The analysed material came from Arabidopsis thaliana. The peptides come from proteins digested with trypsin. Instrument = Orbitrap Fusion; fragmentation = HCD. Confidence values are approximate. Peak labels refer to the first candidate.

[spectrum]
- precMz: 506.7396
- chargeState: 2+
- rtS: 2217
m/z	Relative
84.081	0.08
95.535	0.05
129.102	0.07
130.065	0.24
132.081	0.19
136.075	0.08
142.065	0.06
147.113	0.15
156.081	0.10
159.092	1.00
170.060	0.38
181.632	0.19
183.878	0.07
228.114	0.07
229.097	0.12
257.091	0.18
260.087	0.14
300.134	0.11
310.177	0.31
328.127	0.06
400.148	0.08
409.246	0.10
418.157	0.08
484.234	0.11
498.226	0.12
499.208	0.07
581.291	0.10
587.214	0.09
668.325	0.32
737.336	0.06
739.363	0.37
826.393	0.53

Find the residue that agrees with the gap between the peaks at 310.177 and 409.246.
It works out to 99.069, which fits valine (V) (residue mass 99.068).

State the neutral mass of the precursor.
Mass (neutral) 1011.465 Da, computed as (m/z − 1.00728) × 2.

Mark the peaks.
ion	m/z
y1	147.113
y2	310.177
y3	409.246
y5	581.291
y6	668.325
y7	739.363
y8	826.393
y1-H2O	129.102
prec-NH3++	498.226
int. SGD	260.087
immonium K-NH3	84.081
immonium Y	136.075
immonium W	159.092

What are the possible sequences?
WSASGDVYK
How sure: high, 99%

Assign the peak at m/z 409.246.
Peak at m/z 409.246, assigned y3: the last 3 residues (VYK), charge 1+.

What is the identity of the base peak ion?
The signal at m/z 159.092 is annotated immonium W: the immonium ion of tryptophan.

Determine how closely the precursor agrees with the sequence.
Error in ppm: -1.5 (calculated m/z 506.7404).

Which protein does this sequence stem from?
Photosystem II 10 kDa polypeptide, chloroplastic (PSBR, P27202), residues 100 to 108.